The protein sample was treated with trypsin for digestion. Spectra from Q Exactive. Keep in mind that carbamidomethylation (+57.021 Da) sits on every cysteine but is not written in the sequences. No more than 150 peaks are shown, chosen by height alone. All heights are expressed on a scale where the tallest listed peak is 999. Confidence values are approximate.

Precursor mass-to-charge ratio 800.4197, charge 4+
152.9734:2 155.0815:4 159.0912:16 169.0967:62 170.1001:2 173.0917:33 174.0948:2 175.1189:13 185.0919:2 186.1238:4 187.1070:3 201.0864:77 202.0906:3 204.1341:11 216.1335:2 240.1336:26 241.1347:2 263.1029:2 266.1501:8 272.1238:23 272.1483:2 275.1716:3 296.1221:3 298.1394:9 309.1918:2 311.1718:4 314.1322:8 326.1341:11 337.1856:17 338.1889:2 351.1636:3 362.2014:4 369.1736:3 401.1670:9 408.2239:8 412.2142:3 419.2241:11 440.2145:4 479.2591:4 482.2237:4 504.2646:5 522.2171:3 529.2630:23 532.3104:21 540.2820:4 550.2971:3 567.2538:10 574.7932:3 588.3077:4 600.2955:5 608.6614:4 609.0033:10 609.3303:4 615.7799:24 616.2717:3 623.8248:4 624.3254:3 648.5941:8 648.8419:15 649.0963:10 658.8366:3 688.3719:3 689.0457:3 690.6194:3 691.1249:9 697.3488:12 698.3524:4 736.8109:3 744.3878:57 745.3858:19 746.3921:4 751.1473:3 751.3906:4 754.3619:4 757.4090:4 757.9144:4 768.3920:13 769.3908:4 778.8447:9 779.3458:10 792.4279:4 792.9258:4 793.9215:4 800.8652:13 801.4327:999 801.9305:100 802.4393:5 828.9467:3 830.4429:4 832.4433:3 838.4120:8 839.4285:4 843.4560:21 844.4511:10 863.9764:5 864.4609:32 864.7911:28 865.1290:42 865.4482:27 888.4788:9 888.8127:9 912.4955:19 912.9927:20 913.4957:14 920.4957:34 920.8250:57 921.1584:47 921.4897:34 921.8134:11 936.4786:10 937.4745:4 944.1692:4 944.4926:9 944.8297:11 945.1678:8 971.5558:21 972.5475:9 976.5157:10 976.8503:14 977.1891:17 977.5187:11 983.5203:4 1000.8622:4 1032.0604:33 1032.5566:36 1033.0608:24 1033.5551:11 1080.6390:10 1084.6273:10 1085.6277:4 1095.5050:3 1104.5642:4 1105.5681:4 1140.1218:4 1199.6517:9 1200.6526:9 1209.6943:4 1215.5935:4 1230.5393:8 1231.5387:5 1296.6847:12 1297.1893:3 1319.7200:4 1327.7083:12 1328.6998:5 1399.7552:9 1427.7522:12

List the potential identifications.
AEAPAPAPSESKPAAPAAASVQDIKVPDIGSAGK, probability 0.99

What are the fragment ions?
204.1341 -> y2, 275.1716 -> y3, 362.2014 -> y4, 419.2241 -> y5, 532.3104 -> y6, 744.3878 -> y8, 843.4560 -> y9, 971.5558 -> y10, 1084.6273 -> y11, 1199.6517 -> y12, 1327.7083 -> y13, 757.4090 -> y15++, 863.9764 -> y18++, 912.4955 -> y19++, 608.6614 -> y19+++, 983.5203 -> y21++, 1032.0604 -> y22++, 688.3719 -> y22+++, 864.4609 -> y27+++, 920.4957 -> y29+++, 944.1692 -> y30+++, 976.5157 -> y31+++, 201.0864 -> b2, 272.1238 -> b3, 369.1736 -> b4, 440.2145 -> b5, 936.4786 -> b21++, 186.1238 -> y2-H2O, 187.1070 -> y2-NH3, 351.1636 -> b4-H2O, 1215.5935 -> b13-H2O, 1105.5681 -> b24-H2O++, 173.0917 -> a2, 169.0967 -> AP internal, 185.0919 -> PS internal, 216.1335 -> SK internal, 240.1336 -> APA internal, 266.1501 -> PAP internal, 296.1221 -> PSE-H2O internal, 298.1394 -> EAP internal, 311.1718 -> AAPA internal, 314.1322 -> PSE internal, 337.1856 -> APAP internal, 401.1670 -> PSES internal, 408.2239 -> PAAPA internal, 479.2591 -> PAAPAA internal, 482.2237 -> PAPSE internal, 529.2630 -> PSESK internal, 170.1001 -> AP internal isotope, 174.0948 -> a2 isotope, 202.0906 -> b2 isotope, 241.1347 -> APA internal isotope, 338.1889 -> APAP internal isotope, 745.3858 -> y8 isotope, 746.3921 -> y8 2nd isotope, 757.9144 -> y15++ isotope, 864.7911 -> y27+++ isotope, 865.1290 -> y27+++ 2nd isotope, 912.9927 -> y19++ isotope, 913.4957 -> y19++ 2nd isotope, 920.8250 -> y29+++ isotope, 921.1584 -> y29+++ 2nd isotope, 921.4897 -> y29+++ 3rd isotope, 976.8503 -> y31+++ isotope, 977.1891 -> y31+++ 2nd isotope, 977.5187 -> y31+++ 3rd isotope, 1032.5566 -> y22++ isotope, 1033.0608 -> y22++ 2nd isotope, 1033.5551 -> y22++ 3rd isotope, 1085.6277 -> y11 isotope, 1200.6526 -> y12 isotope

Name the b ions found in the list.
b2, b3, b4, b5 and b21.